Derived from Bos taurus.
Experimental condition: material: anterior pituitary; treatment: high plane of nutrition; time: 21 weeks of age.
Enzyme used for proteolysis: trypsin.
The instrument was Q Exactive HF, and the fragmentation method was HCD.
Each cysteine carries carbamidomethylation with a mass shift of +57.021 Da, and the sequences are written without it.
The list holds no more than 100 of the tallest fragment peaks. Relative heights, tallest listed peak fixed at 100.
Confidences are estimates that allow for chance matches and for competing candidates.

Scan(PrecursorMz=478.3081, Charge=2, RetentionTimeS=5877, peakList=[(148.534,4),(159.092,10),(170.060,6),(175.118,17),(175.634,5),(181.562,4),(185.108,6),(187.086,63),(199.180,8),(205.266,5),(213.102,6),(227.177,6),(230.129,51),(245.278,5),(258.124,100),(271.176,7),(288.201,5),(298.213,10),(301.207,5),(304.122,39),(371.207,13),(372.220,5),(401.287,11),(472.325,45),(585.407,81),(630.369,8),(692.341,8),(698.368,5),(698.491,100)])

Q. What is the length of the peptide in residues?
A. It has 8 residues.

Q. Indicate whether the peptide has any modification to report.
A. The answer is no.

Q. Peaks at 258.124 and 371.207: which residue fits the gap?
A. A gap of 113.083 fits leucine or isoleucine (L/I), residue mass 113.084.

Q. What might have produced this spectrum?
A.
1. AWLLALLR (0.99)

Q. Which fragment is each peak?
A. 159.092 Imm-W, 175.118 y1, 199.180 int LL-CO, 227.177 int LL, 230.129 a2, 258.124 b2, 271.176 y2-NH3, 288.201 y2, 298.213 int LLA, 371.207 b3, 401.287 y3, 472.325 y4, 585.407 y5, 698.491 y6